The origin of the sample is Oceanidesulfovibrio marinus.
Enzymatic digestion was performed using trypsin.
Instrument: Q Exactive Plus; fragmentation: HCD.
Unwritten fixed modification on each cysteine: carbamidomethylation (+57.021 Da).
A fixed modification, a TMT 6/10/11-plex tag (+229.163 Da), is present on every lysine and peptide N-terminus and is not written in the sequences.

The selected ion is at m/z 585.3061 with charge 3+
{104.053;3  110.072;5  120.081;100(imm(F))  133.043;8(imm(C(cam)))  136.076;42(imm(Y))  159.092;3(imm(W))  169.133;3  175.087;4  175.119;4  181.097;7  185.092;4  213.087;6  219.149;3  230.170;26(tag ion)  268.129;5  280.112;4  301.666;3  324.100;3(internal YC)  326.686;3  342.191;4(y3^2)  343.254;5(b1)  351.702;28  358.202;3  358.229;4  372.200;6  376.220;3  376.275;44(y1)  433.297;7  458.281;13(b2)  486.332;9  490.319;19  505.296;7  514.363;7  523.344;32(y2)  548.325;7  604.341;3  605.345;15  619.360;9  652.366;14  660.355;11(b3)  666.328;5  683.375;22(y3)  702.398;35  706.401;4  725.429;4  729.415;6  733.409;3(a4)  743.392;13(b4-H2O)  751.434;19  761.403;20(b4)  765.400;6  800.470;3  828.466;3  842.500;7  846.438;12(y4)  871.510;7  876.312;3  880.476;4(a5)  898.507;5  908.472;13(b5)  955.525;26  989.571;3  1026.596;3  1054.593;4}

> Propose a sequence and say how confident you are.
IDW(+15.99)TFYCFK
Estimated confidence: 0.90

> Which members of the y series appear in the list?
y1, y2, y3 and y4.

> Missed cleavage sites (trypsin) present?
No.

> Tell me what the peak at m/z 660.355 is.
m/z 660.355, ion b3, the first 3 residues (IDW), charge 1+.